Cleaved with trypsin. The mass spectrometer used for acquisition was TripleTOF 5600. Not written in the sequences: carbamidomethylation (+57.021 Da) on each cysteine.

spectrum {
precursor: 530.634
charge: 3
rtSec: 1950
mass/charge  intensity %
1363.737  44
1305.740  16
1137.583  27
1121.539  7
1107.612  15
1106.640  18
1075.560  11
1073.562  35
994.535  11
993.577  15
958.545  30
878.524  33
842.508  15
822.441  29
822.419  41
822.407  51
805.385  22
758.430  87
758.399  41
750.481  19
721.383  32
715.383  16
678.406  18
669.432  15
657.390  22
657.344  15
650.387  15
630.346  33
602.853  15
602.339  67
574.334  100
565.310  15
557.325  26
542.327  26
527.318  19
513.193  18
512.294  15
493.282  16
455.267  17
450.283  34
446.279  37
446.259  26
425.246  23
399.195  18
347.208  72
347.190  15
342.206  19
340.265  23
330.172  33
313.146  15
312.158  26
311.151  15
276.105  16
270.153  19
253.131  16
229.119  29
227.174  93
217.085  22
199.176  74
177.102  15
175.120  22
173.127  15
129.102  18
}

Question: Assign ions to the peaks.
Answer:
175.120 → y1
227.174 → b2
312.158 → int(LDT-H2O)
330.172 → int(LDT)
340.265 → b3
342.206 → int(LLD)
347.208 → y3
446.279 → y4
574.334 → y5
669.432 → b6
721.383 → y6
750.481 → b7-H2O
805.385 → y7-NH3
822.419 → y7
958.545 → y9-CH4SO
1073.562 → y10-CH4SO
1137.583 → y10
1363.737 → y12

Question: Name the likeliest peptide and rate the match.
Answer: LLLLDTVTM[Oxidation]QVTAR
Conf.: very strong

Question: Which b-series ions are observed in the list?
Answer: b2, b3 and b6.

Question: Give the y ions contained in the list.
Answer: y1, y3, y4, y5, y6, y7, y10 and y12.

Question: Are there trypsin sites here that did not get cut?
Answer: No, none.

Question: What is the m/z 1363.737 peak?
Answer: The signal at m/z 1363.737 corresponds to y12, namely the last 12 residues (LLDTVTMQVTAR), charge 1+.